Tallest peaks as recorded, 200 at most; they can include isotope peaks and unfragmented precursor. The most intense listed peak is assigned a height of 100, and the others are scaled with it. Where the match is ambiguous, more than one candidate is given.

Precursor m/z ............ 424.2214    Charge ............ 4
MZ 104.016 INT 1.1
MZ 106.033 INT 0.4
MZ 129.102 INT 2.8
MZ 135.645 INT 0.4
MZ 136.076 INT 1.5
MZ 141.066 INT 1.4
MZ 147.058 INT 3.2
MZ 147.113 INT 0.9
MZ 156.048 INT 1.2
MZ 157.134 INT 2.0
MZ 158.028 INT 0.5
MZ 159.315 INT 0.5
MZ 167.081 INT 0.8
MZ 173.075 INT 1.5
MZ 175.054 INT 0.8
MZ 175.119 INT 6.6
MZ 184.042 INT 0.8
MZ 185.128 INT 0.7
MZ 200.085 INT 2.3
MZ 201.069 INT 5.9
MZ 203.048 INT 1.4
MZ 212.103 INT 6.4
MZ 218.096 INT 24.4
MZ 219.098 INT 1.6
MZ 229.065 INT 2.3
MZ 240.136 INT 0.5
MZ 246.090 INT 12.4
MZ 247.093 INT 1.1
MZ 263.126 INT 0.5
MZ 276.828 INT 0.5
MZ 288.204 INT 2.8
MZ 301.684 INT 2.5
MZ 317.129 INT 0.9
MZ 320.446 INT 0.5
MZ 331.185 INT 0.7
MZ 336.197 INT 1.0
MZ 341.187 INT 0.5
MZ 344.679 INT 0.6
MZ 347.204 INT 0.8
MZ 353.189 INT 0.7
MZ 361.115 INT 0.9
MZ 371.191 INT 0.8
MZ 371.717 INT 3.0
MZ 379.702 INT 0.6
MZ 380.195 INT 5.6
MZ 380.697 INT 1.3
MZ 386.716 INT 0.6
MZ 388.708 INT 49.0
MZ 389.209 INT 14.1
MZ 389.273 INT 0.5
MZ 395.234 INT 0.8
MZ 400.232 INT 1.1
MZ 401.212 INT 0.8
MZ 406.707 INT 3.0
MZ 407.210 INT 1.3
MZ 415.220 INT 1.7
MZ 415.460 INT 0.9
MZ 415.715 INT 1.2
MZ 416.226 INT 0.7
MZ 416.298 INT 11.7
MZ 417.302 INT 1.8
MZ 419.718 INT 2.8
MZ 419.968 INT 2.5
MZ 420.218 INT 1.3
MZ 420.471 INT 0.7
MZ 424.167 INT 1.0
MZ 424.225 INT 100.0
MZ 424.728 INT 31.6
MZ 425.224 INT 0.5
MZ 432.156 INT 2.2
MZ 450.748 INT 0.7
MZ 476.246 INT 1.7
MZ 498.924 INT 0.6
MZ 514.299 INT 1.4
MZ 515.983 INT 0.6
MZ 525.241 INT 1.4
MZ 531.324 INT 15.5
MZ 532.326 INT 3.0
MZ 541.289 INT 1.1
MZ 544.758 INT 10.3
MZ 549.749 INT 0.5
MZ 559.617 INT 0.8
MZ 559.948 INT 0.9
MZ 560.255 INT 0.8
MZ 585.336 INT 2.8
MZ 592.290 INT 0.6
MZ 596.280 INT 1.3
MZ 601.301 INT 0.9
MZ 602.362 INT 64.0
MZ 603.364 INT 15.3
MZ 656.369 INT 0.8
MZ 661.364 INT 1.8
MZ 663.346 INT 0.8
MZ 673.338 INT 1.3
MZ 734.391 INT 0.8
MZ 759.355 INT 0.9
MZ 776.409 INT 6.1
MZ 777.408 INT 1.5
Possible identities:
* QAARDAYEKGKETAR [good, 90%]
Modifications: none
Elemental formula: C70H116N24O25
Precursor mass error: +1.3 ppm
Share of listed intensity explained: 6%
Backbone bonds with an ion: 7 of 14
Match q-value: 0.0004
Protein match: Late embryogenesis abundant protein (Amuc_0882, B2UQI0)
Location: 64-78
Organism: Akkermansia muciniphila
Order taken from the database: Q1-A2, A3-A6, Y7-E8, G10-K11, T13-A14
Interpreted peaks:
136.08 imm. Y
175.12 y1
263.13 b5-NH3^2+
331.19 y6^2+
347.20 y3
386.72 y7-NH3^2+
395.23 y7^2+
419.72 parent-H2O^4+
419.97 parent-NH3^4+
420.22 parent-NH3^4+ isotope
420.47 parent-NH3^4+ 2nd isotope
450.75 y8-H2O^2+
476.25 y4
498.92 y13^3+
525.24 b5-NH3
541.29 y9^2+
596.28 b6-NH3
601.30 b11-NH3^2+
661.36 y6

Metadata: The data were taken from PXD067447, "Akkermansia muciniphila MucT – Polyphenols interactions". The analysed material came from Akkermansia muciniphila ATCC BAA-835. Protein digestion was performed with trypsin. Instrument and fragmentation method: Orbitrap Exploris 480, HCD.